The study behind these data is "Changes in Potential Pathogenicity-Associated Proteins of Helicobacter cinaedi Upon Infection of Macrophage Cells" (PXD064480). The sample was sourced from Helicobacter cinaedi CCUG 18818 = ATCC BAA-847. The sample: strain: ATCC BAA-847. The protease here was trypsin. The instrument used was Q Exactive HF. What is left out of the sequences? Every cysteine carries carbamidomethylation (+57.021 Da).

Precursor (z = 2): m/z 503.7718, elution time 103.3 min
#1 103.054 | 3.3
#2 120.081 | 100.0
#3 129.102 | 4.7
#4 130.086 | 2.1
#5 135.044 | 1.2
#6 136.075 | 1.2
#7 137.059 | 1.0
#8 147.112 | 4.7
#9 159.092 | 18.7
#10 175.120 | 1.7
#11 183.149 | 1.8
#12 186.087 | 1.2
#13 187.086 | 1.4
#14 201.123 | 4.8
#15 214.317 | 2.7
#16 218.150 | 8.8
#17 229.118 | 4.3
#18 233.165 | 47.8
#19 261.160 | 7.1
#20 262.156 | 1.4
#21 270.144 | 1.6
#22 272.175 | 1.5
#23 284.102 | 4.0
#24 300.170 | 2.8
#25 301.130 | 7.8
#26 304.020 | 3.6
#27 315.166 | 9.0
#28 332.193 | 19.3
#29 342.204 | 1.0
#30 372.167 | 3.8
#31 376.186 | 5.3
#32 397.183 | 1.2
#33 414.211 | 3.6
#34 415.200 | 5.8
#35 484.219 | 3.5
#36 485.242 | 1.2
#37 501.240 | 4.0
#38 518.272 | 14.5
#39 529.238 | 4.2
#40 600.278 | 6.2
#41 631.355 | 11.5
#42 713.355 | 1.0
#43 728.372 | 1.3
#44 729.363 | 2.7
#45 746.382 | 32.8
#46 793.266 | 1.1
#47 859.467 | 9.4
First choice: FLDLWNAK
Reliability: firm, 99%
Modifications: none
Calculated monoisotopic mass: 1005.5284 Da
Precursor error: +0.7 ppm
Share of listed intensity explained: 89%
Cleavages seen: 7 of 7
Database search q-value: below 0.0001
Measured neutral mass: 1005.529 Da
Matched peaks: 120.081 [imm(F)], 129.102 [y1-H2O], 130.086 [y1-NH3], 147.112 [y1], 159.092 [imm(W)], 186.087 [internal NA], 201.123 [y2-NH3], 218.150 [y2], 229.118 [internal LD], 233.165 [a2], 261.160 [b2], 272.175 [internal LW-CO], 300.170 [internal LW], 301.130 [internal WN], 315.166 [y3-NH3], 332.193 [y3], 342.204 [internal LDL], 372.167 [internal WNA], 376.186 [b3], 414.211 [internal LWN], 415.200 [internal DLW], 501.240 [y4-NH3], 518.272 [y4], 529.238 [internal DLWN], 631.355 [y5], 728.372 [y6-H2O], 746.382 [y6], 859.467 [y7]